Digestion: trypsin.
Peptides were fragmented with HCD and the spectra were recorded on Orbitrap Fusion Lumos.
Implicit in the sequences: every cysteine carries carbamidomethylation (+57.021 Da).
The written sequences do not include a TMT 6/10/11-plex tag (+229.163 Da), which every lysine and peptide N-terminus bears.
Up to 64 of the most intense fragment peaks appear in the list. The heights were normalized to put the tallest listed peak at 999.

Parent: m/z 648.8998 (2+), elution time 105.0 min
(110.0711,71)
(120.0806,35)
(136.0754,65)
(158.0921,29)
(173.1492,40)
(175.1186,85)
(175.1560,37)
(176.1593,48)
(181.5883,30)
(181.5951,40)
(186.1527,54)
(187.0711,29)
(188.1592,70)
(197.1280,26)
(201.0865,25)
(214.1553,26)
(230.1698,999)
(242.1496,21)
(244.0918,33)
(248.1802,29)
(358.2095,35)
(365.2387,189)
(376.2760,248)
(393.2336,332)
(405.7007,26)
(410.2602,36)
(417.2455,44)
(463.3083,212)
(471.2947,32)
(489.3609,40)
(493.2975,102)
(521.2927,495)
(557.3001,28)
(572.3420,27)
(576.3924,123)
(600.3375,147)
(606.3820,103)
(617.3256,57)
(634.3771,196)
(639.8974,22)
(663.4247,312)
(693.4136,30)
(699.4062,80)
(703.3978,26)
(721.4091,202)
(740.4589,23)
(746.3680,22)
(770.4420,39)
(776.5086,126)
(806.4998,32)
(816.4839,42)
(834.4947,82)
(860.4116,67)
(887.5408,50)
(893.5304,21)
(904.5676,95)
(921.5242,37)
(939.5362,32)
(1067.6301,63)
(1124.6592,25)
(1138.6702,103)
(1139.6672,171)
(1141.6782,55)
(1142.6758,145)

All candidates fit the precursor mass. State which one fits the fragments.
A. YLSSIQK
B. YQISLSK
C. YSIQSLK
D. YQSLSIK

Chosen: B (YQISLSK).

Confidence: high
Peak labels:
136.0754,imm(Y)
214.1553,QI-CO internal
230.1698,whole tag
242.1496,QI internal
365.2387,a1
376.2760,y1
393.2336,b1
463.3083,y2
493.2975,a2
521.2927,b2
576.3924,y3
606.3820,a3
634.3771,b3
639.8974,prec-H2O^2
663.4247,y4
693.4136,a4
703.3978,b4-H2O
721.4091,b4
776.5086,y5
806.4998,a5
816.4839,b5-H2O
834.4947,b5
887.5408,y6-NH3
893.5304,a6
904.5676,y6
921.5242,b6
Further peaks fit a co-eluting peptide: ELEVAEGEGGEAELER [z=3] - y1 175.1186, y3 417.2455, y5 617.3256, y6 746.3680, y8 860.4116